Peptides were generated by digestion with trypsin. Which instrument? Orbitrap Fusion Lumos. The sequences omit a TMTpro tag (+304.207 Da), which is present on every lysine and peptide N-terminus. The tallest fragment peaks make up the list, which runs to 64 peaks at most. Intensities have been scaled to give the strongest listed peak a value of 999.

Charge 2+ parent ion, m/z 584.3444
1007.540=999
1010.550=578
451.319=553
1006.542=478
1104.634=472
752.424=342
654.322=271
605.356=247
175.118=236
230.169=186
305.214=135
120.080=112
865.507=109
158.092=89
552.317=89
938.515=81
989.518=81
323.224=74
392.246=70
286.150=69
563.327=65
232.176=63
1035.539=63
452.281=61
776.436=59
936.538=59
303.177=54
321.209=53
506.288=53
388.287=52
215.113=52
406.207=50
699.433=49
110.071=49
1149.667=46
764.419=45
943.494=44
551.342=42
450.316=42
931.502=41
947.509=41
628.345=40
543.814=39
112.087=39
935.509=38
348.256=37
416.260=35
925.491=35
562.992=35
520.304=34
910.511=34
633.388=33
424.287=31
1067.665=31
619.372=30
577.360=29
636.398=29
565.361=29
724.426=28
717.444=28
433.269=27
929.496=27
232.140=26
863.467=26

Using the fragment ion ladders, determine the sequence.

A neutral mass of 1166.674 Da follows from the precursor at m/z 584.3444 with charge 2+.

y series, read from the C-terminus, starting from water plus a proton (19.018):
y1 175.118: +156.100 = R
y2 232.140: +57.022 = G
y3 303.177: +71.037 = A
y4 416.260: +113.083 = L/I
y5 563.327: +147.067 = F
y? 776.436: +213.109 = a gap that may be G + R, or N + V (this step gives no order)
Whole peptide (MH+) minus the last y ion: 391.25 = S with the terminal +304.21

b ladder as read from the N-terminus, with a proton (1.007) as the base:
b1 392.246: +391.239 = S with the terminal +304.21
b? 506.288: +114.042 = possibly N, or G + G
b? 605.356: +99.068 = V
b? 752.424: +147.068 = F
b? 865.507: +113.083 = L/I
b? 936.538: +71.031 = A
Subtracting water and the last b ion from MH+: 213.13 = a gap that may be G + R (this step gives no order)

What the steps support is S<gap 114.042>VFLAGR; they leave the rest open. Leu and Ile weigh the same, so both are written L.

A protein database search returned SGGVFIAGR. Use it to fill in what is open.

- GG: calculated 114.043, observed 114.042
Peptide mass: 1166.673 Da (calculated).

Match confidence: 0.99
Peak annotations:
175.118: y1
232.140: y2
303.177: y3
416.260: y4
563.327: y5
776.436: y8
392.246: b1
506.288: b3
605.356: b4
752.424: b5
865.507: b6
936.538: b7
158.092: y1-NH3
215.113: y2-NH3
286.150: y3-NH3
577.360: a4
724.426: a5
112.087: R-NH3 immonium
120.080: F immonium
305.214: intact tag